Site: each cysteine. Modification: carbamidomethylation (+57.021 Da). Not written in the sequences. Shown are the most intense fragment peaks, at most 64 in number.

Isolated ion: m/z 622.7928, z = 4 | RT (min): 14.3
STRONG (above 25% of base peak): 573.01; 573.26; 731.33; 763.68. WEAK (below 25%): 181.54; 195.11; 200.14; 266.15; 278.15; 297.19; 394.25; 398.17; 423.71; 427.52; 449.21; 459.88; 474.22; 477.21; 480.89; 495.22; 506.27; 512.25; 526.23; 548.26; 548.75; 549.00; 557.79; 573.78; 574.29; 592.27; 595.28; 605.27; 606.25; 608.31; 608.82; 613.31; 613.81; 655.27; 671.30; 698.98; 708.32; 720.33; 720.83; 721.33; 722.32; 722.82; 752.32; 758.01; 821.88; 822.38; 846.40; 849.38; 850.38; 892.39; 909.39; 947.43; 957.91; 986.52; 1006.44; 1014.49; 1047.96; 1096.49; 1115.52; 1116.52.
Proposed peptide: AKPPPGGGEQEPPPPPAPQDVEMK with a calcium ion in place of two protons (+37.947 Da) (unlocalised) [40%]
Interpreted peaks:
200.14 → b2
266.15 → b6-NH3 2+
278.15 → y2
297.19 → b3
394.25 → b4
398.17 → internal PGGGE
423.71 → y7 2+
495.22 → internal PPGGGE
506.27 → y4
526.23 → internal PGGGEQ
548.75 → y21 4+
549.00 → y21 4+ 13C
573.01 → y22 4+
573.26 → y22 4+ 13C
821.88 → b17 2+
822.38 → b17 2+ 13C
846.40 → y7
849.38 → y15 2+
1014.49 → y9
1047.96 → y20 2+
1096.49 → y21 2+

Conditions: The biological source of the sample is Homo sapiens. Cells crosslinked with SDA and UV, streptavidin pull-down, TEV elution, digestion; peptides fractionated by size exclusion (Superdex 30) then SCX; Orbitrap Eclipse, BoxCar acquisition, optional FAIMS. Recorded for this sample: treatment: in situ SDA crosslinking with UV; fraction: SEC fraction 6. Proteolysis was carried out with trypsin. Recorded on Orbitrap Eclipse.